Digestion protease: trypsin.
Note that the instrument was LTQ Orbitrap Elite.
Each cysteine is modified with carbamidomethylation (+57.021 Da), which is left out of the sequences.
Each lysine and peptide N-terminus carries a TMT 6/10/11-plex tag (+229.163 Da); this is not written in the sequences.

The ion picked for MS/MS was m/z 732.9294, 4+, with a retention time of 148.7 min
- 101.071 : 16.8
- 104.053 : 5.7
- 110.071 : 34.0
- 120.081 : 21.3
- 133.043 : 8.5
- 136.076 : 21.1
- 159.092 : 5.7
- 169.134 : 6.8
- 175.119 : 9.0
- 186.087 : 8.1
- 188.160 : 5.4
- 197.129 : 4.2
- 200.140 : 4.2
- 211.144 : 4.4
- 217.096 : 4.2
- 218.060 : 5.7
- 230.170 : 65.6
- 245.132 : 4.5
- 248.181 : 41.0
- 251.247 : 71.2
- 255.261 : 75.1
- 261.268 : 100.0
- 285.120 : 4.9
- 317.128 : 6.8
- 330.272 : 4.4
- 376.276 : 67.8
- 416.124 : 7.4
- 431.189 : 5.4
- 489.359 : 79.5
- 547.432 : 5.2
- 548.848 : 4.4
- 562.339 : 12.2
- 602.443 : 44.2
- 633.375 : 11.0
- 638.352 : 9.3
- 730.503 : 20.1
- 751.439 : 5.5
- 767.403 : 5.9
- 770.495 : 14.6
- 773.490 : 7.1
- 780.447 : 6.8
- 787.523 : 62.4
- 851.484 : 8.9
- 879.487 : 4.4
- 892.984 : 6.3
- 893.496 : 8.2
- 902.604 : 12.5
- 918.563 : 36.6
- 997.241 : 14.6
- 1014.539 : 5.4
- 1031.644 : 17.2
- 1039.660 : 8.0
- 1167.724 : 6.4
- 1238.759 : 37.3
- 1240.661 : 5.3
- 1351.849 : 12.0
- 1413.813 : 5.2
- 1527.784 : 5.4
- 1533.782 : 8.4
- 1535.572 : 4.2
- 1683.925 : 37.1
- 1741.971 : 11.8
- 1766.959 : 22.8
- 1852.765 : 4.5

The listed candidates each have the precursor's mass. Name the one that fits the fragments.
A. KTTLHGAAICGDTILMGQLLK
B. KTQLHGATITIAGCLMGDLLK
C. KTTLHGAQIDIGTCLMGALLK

Result: A, KTTLHGAAICGDTILMGQLLK. How many b and y ions match? 15 for A, 3 for B and 8 for C.

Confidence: confident
Annotation:
| m/z | ion |
|---|---|
| 101.071 | imm Q |
| 104.053 | imm M |
| 110.071 | imm H |
| 133.043 | imm C(cam) |
| 186.087 | int. GQ |
| 218.060 | int. CG |
| 230.170 | intact tag |
| 245.132 | int. LM |
| 317.128 | int. MGQ |
| 376.276 | y1+ |
| 489.359 | y2+ |
| 548.848 | b6++ |
| 602.443 | y3+ |
| 730.503 | y4+ |
| 770.495 | y5-NH3+ |
| 787.523 | y5+ |
| 892.984 | b13++ |
| 902.604 | b4+ |
| 918.563 | y6+ |
| 1031.644 | y7+ |
| 1039.660 | b5+ |
| 1167.724 | b7+ |
| 1238.759 | b8+ |
| 1351.849 | b9+ |
| 1683.925 | b12+ |
| 1766.959 | b13-H2O+ |